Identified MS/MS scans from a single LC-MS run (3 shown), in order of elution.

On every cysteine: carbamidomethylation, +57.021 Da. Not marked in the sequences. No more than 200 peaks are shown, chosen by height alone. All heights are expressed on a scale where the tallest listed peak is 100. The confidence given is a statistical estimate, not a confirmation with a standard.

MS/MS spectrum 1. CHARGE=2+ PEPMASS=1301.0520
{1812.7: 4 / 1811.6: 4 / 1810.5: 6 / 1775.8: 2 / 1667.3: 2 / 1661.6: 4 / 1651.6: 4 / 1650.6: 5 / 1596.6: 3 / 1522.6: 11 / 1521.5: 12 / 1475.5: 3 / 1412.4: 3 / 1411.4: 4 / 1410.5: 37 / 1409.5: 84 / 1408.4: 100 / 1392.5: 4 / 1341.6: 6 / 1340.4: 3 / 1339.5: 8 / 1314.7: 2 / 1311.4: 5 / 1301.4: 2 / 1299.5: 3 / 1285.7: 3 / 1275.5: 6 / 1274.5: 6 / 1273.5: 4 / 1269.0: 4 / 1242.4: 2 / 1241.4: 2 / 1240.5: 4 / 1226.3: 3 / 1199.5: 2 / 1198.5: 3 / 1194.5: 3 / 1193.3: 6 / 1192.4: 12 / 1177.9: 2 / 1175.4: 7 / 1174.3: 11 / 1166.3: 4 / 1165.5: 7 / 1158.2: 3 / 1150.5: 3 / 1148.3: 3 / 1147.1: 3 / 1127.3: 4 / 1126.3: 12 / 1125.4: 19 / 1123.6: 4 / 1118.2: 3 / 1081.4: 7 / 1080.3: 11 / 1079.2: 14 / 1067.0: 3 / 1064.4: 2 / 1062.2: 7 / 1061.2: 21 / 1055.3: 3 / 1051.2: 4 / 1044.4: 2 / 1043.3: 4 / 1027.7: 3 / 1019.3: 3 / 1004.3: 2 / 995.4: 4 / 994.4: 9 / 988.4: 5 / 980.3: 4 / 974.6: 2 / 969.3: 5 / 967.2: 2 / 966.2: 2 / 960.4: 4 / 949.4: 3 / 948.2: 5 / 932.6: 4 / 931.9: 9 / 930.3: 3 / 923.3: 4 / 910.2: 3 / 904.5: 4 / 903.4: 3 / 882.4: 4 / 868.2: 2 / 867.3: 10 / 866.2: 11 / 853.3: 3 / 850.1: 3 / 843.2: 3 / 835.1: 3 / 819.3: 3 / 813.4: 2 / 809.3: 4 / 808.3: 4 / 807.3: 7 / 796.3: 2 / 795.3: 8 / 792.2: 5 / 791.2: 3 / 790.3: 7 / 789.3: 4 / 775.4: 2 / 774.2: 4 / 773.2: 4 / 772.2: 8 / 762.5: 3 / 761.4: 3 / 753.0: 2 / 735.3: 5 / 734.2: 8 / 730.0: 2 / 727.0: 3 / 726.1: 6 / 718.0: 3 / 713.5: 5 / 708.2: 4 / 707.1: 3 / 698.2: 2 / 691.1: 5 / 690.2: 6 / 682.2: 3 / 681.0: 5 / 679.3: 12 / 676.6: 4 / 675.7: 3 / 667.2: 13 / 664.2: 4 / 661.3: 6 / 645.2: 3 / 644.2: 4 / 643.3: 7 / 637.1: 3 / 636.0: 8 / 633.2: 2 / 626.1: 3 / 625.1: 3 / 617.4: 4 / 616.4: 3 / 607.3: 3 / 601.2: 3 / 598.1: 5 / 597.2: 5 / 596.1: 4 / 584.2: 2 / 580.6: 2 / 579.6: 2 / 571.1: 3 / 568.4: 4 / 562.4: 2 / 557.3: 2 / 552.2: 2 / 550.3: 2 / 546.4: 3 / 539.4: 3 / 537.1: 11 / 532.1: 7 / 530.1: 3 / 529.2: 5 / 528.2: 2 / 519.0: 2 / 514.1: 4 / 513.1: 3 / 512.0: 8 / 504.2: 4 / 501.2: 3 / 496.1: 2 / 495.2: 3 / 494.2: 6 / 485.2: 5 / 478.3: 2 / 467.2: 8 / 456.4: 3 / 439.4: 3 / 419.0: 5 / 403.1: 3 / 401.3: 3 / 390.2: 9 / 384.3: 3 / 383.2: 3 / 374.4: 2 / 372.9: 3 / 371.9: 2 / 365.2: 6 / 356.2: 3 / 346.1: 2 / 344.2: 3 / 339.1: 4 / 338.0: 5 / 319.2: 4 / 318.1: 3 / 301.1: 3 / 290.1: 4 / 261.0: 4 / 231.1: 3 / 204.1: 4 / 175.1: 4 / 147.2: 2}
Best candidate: LGTEMEECEIPADMQAQAEEYR picked at isotope +1, probability 99%
Assignments: 175.1 (y1), 338.0 (y2), 383.2 (b4-H2O), 401.3 (b4), 467.2 (y3), 504.2 (a5), 514.1 (b5-H2O), 532.1 (b5), 596.1 (y4), 633.2 (a6), 661.3 (b6), 667.2 (y5), 772.2 (b7-H2O), 773.2 (b7-H2O M+1), 790.3 (b7), 791.2 (b7 M+1), 795.3 (y6), 796.3 (y6 M+1), 866.2 (y7), 994.4 (y8), 995.4 (y8 M+1), 1061.2 (b9-H2O), 1062.2 (b9-H2O M+1), 1079.2 (b9), 1080.3 (b9 M+1), 1125.4 (y9), 1126.3 (y9 M+1), 1174.3 (b10-H2O), 1175.4 (b10-H2O M+1), 1192.4 (b10), 1193.3 (b10 M+1), 1240.5 (y10), 1241.4 (y10 M+1), 1311.4 (y11), 1408.4 (y12), 1409.5 (y12 M+1), 1475.5 (b13), 1521.5 (y13), 1522.6 (y13 M+1), 1650.6 (y14), 1651.6 (y14 M+1)

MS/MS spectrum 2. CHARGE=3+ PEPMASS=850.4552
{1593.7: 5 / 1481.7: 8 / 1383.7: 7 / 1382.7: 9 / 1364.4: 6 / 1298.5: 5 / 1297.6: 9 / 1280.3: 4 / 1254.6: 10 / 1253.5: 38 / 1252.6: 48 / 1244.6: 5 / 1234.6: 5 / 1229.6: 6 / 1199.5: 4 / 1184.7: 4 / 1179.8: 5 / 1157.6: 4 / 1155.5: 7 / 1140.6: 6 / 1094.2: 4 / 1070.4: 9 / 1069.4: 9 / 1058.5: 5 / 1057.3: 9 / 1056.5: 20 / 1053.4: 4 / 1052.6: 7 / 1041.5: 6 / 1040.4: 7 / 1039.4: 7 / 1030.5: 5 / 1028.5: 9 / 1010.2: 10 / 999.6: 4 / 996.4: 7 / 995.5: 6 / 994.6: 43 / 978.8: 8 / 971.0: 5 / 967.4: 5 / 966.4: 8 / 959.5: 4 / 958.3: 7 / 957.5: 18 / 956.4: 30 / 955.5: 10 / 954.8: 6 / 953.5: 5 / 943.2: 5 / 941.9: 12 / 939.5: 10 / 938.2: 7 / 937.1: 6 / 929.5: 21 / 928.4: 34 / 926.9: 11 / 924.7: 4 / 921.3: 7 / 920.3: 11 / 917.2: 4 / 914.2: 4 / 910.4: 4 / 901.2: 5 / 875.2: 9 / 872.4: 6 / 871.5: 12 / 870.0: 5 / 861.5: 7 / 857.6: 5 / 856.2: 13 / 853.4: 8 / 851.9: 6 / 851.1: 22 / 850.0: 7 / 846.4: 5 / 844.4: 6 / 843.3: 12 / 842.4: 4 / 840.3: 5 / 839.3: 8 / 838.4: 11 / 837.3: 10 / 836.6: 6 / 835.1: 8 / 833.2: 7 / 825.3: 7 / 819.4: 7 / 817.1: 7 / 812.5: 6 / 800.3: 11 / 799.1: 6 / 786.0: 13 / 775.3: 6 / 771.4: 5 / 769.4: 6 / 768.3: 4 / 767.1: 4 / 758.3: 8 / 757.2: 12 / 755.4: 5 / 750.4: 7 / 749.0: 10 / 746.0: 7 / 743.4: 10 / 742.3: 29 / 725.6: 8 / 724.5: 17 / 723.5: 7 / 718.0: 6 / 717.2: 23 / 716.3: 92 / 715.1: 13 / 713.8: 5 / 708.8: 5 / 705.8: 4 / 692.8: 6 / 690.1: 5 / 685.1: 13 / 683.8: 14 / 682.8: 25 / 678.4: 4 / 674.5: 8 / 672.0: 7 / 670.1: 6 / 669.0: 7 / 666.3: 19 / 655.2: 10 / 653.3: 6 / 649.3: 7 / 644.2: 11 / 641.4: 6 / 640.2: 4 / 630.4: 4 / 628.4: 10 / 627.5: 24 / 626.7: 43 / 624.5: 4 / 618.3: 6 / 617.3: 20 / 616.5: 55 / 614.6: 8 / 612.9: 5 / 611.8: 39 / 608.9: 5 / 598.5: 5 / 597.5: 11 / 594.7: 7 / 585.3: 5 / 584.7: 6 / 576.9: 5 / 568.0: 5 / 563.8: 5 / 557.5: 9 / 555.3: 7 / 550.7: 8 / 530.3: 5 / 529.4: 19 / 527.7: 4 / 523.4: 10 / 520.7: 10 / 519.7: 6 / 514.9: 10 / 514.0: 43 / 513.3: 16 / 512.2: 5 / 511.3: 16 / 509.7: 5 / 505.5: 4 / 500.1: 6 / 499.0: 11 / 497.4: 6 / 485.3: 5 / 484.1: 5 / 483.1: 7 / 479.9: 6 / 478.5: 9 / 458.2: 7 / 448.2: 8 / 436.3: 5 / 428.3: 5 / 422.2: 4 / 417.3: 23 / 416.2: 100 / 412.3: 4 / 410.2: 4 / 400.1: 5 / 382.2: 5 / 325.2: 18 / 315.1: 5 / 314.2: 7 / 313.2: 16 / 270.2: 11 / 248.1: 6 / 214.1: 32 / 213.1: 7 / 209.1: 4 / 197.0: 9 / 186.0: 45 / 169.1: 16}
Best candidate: NVVDAN(+0.98)TAGIIVEPVQGEGGVIPATK, probability 95%
Assignments: 186.0 (a2), 214.1 (b2), 248.1 (y2), 313.2 (b3), 410.2 (b4-H2O), 416.2 (y4), 417.3 (y4 M+1), 511.3 (y5-H2O), 512.2 (y5-H2O M+1), 529.4 (y5), 530.3 (y5 M+1), 626.7 (y13++), 742.3 (y8), 743.4 (y8 M+1), 768.3 (b8-H2O), 825.3 (b9-H2O), 843.3 (b9), 844.4 (b9 M+1), 871.5 (y9), 872.4 (y9 M+1), 928.4 (y10), 929.5 (y10 M+1), 956.4 (b10), 957.5 (b10 M+1), 1056.5 (y11), 1057.3 (y11 M+1), 1069.4 (b11), 1155.5 (y12), 1252.6 (y13), 1253.5 (y13 M+1), 1297.6 (b13), 1298.5 (b13 M+1)

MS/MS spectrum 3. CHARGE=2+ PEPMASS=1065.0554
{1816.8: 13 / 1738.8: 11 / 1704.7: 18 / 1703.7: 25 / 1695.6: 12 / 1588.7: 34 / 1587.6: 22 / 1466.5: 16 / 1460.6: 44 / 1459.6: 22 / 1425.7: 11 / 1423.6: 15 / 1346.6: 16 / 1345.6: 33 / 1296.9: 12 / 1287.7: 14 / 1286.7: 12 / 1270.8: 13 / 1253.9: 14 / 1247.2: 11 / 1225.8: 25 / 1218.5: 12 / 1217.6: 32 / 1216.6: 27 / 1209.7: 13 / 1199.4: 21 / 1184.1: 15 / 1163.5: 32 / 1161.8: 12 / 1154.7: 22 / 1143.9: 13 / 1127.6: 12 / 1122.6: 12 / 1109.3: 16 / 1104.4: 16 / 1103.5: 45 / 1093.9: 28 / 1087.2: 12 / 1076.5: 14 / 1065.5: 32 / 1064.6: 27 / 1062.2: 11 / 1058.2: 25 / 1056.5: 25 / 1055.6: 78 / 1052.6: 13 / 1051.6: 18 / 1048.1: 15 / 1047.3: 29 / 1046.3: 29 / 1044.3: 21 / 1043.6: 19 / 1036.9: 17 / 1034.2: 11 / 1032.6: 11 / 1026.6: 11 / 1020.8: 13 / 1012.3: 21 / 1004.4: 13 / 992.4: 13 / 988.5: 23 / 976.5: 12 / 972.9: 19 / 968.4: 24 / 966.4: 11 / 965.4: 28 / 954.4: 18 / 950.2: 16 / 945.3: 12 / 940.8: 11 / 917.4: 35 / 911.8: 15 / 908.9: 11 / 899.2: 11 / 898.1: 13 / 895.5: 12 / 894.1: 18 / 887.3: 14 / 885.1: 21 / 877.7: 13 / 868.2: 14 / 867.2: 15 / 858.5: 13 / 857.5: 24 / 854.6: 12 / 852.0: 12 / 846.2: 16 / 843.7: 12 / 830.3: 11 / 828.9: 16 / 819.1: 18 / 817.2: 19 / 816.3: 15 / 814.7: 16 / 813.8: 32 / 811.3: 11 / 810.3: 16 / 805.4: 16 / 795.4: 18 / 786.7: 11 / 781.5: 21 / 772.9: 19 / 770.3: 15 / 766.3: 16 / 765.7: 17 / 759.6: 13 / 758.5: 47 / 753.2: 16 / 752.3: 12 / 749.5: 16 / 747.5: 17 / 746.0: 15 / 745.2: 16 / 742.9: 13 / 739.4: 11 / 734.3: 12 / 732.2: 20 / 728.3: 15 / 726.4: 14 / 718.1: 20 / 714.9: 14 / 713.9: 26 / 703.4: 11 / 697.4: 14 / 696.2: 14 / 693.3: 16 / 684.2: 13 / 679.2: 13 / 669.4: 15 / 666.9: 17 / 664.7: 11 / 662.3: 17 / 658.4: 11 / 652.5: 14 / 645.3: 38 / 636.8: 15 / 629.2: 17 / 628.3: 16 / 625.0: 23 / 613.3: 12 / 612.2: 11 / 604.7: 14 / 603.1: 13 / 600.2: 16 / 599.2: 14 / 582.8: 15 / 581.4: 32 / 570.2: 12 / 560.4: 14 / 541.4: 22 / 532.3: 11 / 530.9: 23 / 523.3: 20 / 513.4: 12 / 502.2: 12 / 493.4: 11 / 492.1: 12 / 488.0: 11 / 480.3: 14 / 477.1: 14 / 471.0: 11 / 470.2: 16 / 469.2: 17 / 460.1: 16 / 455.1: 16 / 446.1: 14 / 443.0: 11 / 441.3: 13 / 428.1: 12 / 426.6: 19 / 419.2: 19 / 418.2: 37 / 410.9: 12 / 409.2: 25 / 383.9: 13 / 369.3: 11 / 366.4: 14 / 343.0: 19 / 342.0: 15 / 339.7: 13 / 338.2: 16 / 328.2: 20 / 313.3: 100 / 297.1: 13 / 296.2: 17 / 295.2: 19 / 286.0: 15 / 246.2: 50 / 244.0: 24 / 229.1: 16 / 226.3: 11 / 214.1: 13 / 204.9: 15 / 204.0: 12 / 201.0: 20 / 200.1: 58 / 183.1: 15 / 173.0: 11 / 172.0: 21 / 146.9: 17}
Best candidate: QAILDGANEIDMVINIGDVK picked at isotope +1, probability 99%
Assignments: 172.0 (a2), 200.1 (b2), 229.1 (y2-NH3), 246.2 (y2), 295.2 (b3-H2O), 313.3 (b3), 409.2 (b4-NH3), 418.2 (y4), 523.3 (b5-H2O), 628.3 (y6-NH3), 645.3 (y6), 669.4 (b7), 758.5 (y7), 759.6 (y7 M+1), 766.3 (b8-NH3), 857.5 (y8), 858.5 (y8 M+1), 895.5 (b9-NH3), 988.5 (y9), 1055.6 (parent-H2O++), 1103.5 (y10), 1104.4 (y10 M+1), 1216.6 (y11), 1345.6 (y12), 1346.6 (y12 M+1), 1459.6 (y13)

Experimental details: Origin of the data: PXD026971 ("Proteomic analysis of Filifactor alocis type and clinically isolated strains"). The analysed material came from Filifactor alocis. Conditions of this sample: material: cells; medium: fastidious anaerobe agar; time: 3 days; extract: tryptic digest (PreOmics iST). Proteins were subjected to digestion with trypsin. Tandem mass spectra were obtained on Orbitrap Fusion by means of HCD fragmentation. The fragment scans are low resolution (about ±0.5 m/z).